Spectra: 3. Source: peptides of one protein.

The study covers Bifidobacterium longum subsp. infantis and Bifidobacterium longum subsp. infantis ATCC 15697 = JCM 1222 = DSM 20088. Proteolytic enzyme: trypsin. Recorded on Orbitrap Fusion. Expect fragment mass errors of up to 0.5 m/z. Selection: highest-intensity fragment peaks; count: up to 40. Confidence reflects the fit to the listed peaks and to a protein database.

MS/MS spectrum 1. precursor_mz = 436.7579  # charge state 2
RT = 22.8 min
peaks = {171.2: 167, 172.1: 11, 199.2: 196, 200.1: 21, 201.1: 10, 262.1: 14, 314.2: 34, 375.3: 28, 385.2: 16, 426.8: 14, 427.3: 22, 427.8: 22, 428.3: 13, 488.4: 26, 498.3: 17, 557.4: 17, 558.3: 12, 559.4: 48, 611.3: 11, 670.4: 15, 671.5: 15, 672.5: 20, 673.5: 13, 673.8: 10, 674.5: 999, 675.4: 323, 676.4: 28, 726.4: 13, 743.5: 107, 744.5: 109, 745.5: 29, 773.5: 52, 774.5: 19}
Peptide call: VVDALLDK (99%)
Assignments:
  375.3 y3
  488.4 y4
  559.4 y5
  674.5 y6
  773.5 y7
  199.2 b2
  314.2 b3
  385.2 b4
  498.3 b5
  726.4 b7
  171.2 a2
  427.8 precursor-H2O²⁺
  675.4 y6 M+1
  774.5 y7 M+1

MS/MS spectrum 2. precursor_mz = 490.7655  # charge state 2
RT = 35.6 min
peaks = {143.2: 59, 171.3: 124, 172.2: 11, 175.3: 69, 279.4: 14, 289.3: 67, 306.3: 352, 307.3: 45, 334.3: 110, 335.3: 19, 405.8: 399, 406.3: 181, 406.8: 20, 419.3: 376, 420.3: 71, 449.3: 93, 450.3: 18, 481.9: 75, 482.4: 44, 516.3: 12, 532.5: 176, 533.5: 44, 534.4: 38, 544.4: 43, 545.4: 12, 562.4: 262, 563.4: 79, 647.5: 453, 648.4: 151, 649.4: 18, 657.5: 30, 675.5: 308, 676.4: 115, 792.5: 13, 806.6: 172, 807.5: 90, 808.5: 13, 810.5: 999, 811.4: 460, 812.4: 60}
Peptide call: GLYDLLMR (99%)
Assignments:
  175.3 y1
  419.3 y3
  532.5 y4
  647.5 y5
  810.5 y6
  405.8 y6²⁺
  171.3 b2
  334.3 b3
  449.3 b4
  562.4 b5
  675.5 b6
  806.6 b7
  289.3 y2-NH3
  792.5 y6-H2O
  544.4 b5-H2O
  657.5 b6-H2O
  143.2 a2
  306.3 a3 or y2
  481.9 precursor-H2O²⁺
  420.3 y3 M+1
  450.3 b4 M+1
  533.5 y4 M+1
  563.4 b5 M+1
  648.4 y5 M+1
  676.4 b6 M+1
  807.5 b7 M+1
  811.4 y6 M+1

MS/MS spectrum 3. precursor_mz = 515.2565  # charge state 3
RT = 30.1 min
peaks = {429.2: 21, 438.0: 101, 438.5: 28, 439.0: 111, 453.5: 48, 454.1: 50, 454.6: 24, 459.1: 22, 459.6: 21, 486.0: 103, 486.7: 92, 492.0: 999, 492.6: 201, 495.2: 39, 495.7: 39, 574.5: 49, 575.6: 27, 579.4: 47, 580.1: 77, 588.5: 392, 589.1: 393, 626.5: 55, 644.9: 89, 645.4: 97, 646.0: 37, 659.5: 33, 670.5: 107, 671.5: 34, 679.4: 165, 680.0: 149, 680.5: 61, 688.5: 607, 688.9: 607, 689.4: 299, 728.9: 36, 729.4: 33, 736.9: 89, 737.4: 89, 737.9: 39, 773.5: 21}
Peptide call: APSIWDTFSHTPGK (99%)
Assignments:
  773.5 y7
  438.0 y8²⁺
  588.5 y10²⁺
  644.9 y11²⁺
  688.5 y12²⁺
  736.9 y13²⁺
  492.0 y13³⁺
  679.4 y12-H2O²⁺

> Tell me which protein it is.
Beta-glucosidase (Blon_1905, B7GU31, Bifidobacterium longum).

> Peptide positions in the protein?
APSIWDTFSHTPGK (30-43), VVDALLDK (103-110), GLYDLLMR (338-345).

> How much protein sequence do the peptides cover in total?
Coverage = 30/423 residues = 7%.